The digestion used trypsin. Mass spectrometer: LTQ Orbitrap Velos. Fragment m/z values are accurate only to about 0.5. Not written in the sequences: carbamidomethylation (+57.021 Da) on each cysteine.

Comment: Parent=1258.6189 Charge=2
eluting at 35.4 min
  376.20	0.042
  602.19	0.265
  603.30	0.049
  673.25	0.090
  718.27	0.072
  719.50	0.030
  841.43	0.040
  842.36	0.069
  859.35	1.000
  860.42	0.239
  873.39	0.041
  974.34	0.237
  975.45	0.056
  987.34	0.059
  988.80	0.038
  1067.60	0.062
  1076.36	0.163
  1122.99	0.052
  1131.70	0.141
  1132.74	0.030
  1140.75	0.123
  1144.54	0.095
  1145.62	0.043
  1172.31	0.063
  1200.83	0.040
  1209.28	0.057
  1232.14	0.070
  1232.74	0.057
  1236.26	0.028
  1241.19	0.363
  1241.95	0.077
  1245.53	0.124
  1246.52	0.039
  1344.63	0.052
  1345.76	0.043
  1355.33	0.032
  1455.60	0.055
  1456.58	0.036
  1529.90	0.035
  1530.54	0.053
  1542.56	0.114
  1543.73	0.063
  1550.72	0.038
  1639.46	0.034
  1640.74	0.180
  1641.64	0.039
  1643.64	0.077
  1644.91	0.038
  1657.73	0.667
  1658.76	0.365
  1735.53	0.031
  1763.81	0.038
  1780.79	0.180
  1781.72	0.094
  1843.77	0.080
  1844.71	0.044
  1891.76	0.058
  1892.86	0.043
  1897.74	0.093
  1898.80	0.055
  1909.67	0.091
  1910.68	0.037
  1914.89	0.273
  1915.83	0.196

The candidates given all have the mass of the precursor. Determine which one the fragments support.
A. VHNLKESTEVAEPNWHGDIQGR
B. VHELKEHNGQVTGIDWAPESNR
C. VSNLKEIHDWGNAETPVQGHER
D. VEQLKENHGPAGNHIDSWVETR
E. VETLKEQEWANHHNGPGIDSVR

It is B, VHELKEHNGQVTGIDWAPESNR. The matched b and y ions number 3 for A, 22 for B, 1 for C, 5 for D and 3 for E.

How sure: confident
Marked peaks:
ion	m/z
y7	859.35
b15	1657.73
b15 isotope	1658.76
b17	1914.89
y5	602.19
y7 isotope	860.42
y8	974.34
b17 isotope	1915.83
y16	1780.79
b15-NH3	1640.74
y19 2+	1076.36
y20-H2O 2+	1131.70
y11	1245.53
y20 2+	1140.75
b14	1542.56
y10 or a10	1144.54
y16 isotope	1781.72
b17-NH3	1897.74
y17	1909.67
y6	673.25
b16	1843.77
y15	1643.64
b6-H2O	718.27
y7-NH3	842.36
b14 isotope	1543.73
b8	987.34
y17-H2O	1891.76
y8 isotope	975.45
y13-NH3	1455.60
b17-NH3 isotope	1898.80
y5 isotope	603.30
b16 isotope	1844.71
y3	376.20
b7	873.39
y7-H2O	841.43
y11 isotope	1246.52
b15-NH3 isotope	1641.64
y16-NH3	1763.81
y17 isotope	1910.68
y13-NH3 isotope	1456.58